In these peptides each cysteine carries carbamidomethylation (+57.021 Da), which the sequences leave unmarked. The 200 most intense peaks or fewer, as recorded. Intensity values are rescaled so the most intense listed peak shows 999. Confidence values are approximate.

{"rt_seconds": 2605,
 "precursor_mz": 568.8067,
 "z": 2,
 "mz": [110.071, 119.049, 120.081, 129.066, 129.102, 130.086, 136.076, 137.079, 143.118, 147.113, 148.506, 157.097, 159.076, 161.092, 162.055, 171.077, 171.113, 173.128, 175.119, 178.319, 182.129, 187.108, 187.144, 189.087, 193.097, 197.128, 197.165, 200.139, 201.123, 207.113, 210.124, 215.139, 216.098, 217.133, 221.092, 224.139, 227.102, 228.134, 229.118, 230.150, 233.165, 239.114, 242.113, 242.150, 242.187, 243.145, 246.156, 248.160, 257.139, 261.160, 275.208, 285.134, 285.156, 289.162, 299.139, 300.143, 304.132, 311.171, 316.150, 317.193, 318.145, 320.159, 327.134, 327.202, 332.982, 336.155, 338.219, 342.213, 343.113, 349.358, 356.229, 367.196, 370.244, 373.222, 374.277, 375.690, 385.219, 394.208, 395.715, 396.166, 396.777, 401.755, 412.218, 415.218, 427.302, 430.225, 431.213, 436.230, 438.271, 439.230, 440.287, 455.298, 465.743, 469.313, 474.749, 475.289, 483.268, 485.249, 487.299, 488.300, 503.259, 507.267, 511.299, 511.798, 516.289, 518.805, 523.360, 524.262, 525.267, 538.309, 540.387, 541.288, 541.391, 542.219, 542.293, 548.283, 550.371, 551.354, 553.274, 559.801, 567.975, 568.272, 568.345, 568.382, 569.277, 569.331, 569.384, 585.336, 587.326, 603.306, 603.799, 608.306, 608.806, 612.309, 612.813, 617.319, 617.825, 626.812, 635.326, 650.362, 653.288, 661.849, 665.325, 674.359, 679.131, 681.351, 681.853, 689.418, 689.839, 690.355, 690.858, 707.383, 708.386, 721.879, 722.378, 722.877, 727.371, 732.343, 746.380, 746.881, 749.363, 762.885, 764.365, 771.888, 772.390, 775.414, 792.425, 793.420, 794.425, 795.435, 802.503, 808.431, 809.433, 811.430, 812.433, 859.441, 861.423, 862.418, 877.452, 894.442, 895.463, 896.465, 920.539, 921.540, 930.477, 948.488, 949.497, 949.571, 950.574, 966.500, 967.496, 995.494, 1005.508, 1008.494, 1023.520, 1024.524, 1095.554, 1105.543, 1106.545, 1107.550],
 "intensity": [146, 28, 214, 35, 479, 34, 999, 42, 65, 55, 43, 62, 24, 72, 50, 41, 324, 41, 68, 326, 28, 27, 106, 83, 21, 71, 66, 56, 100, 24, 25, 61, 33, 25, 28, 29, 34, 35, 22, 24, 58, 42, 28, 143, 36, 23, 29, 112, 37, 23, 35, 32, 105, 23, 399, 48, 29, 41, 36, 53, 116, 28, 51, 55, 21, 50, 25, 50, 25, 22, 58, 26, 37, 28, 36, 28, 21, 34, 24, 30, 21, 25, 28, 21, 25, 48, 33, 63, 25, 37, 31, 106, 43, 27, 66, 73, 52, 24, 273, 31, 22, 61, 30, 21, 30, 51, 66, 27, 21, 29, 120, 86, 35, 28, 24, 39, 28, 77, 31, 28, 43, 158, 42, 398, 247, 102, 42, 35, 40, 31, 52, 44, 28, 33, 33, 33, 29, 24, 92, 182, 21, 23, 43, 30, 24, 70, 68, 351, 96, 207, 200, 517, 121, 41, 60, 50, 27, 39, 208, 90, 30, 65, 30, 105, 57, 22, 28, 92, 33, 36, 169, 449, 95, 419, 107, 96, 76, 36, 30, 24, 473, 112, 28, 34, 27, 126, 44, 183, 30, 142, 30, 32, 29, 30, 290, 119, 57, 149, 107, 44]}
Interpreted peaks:
y1 +R	175.119
y2 +A	246.156
y3 +A	317.193
y5 +GL	487.299
y6 +Y	650.362
y7 +G	707.383
y8 +T	808.431
y9 +S	895.463
y10 +A	966.500
y11 +G	1023.520
b2 +LG	171.113
b3 +A	242.150
b5 +ST	430.225
y7-NH3	690.355
y8-H2O(2+)	395.715
y9-H2O	877.452
y9-H2O(2+)	439.230
y10-H2O	948.488
y10-H2O(2+)	474.749
y11-H2O	1005.508
y11-H2O(2+)	503.259
b3-H2O	224.139
b4-H2O	311.171
b5-H2O	412.218
a2	143.118
precursor-H2O(2+)	559.801
internal GAS	216.098
imm Y	136.076
imm Y+i	137.079
y5+i	488.300
y7+i	708.386
y8+i	809.433
y9+i	896.465
y10-H2O+i	949.497
y10+i	967.496
y11+i	1024.524
Plausible peptides:
1. LGASTGYGLAAR (0.99)
Modifications: none
Monoisotopic mass: 1135.5986 Da
Matched intensity: 33%
Cleavages seen: 10 of 11
Neutral mass: 1135.599 Da
Order not fixed by the main ion series: G8-L9

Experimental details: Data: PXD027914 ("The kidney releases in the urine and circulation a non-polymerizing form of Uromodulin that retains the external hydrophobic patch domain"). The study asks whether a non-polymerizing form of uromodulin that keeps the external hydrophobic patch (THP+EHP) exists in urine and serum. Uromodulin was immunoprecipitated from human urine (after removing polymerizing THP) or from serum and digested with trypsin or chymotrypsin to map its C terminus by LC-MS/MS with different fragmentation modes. Conditions of this sample: organism: Homo sapiens; method: Orbitrap Fusion Lumos, trypsin digest, EThcD. The sample was digested using trypsin. Fragmented by HCD.